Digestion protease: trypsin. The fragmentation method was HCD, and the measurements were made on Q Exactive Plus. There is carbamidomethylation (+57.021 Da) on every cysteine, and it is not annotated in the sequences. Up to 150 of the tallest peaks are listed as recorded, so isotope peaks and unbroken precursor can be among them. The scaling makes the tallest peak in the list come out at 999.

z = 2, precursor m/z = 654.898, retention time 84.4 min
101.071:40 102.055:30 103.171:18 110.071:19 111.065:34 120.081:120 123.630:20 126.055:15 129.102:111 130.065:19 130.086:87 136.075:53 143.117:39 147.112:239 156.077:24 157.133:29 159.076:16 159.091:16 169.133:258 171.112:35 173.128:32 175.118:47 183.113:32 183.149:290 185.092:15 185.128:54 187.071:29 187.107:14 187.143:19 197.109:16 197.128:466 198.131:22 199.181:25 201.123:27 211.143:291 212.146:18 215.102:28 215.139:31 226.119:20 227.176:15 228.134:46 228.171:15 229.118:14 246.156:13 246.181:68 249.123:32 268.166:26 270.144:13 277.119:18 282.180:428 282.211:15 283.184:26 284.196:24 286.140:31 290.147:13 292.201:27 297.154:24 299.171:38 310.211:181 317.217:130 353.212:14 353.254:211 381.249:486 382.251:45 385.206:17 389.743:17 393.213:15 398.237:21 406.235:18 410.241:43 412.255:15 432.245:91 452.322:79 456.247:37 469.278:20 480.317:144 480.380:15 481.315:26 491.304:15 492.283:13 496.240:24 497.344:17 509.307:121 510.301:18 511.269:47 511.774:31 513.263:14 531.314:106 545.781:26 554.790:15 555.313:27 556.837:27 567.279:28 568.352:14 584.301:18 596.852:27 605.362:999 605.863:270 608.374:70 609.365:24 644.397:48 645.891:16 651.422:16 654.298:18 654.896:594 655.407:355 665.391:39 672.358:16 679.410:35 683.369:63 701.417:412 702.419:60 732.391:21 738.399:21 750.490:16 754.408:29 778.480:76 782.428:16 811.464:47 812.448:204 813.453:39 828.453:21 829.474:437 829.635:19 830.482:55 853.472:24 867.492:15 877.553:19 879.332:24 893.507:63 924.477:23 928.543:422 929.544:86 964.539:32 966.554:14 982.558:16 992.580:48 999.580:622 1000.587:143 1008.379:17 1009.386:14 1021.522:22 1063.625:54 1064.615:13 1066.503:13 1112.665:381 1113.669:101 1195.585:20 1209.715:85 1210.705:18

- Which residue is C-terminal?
  Lysine (K)

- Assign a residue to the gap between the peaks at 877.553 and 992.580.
  Observed 115.027, residue mass 115.027, matched to aspartate (D).

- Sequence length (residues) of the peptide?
  Residues: 13.

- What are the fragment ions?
    147.11 y1 +K
  246.18 y2 +V
  317.22 y3 +A
  432.25 y4 +D
  531.31 y5 +V
  644.40 y6 +I
  701.42 y7 +G
  829.47 y8 +Q
  928.54 y9 +V
  999.58 y10 +A
  1112.67 y11 +L
  556.84 y11++
  1209.72 y12 +P
  605.36 y12++
  197.13 b2 +VP
  310.21 b3 +L
  381.25 b4 +A
  480.32 b5 +V
  608.37 b6 +Q
  665.39 b7 +G
  778.48 b8 +I
  877.55 b9 +V
  992.58 b10 +D
  129.10 y1-H2O
  130.09 y1-NH3
  228.17 y2-H2O
  811.46 y8-H2O
  812.45 y8-NH3
  406.24 y8-H2O++
  982.56 y10-NH3
  596.85 y12-NH3++
  292.20 b3-H2O
  169.13 a2
  353.25 a4
  452.32 a5
  750.49 a8
  645.89 p-H2O++
  654.90 p++
  143.12 internal AV-CO
  157.13 internal LA-CO
  159.08 internal DA-CO
  171.11 internal AV
  183.15 internal PL-CO
  185.13 internal LA
  187.07 internal DA
  187.11 internal VD-CO
  211.14 internal PL
  215.10 internal VD
  228.13 internal VQ
  282.18 internal PLA
  284.20 internal LAV
  286.14 internal VDA
  299.17 internal AVQ
  385.21 internal GIVD
  398.24 internal VQGI
  412.26 internal LAVQ
  509.31 internal PLAVQ
  101.07 imm(Q)
  198.13 b2 13C
  212.15 internal PL 13C
  283.18 internal PLA 13C
  382.25 b4 13C
  605.86 y12++ 13C
  702.42 y7 13C
  813.45 y8-NH3 13C
  830.48 y8 13C
  929.54 y9 13C
  1000.59 y10 13C
  1113.67 y11 13C

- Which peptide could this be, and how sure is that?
  VPLAVQGIVDAVK - 99%

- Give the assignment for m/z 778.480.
  That peak, m/z 778.480, is b8: the first 8 residues (VPLAVQGI), charge 1+.

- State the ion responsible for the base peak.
  The ion at m/z 605.362 is y12++, corresponding to the last 12 residues (PLAVQGIVDAVK), charge 2+.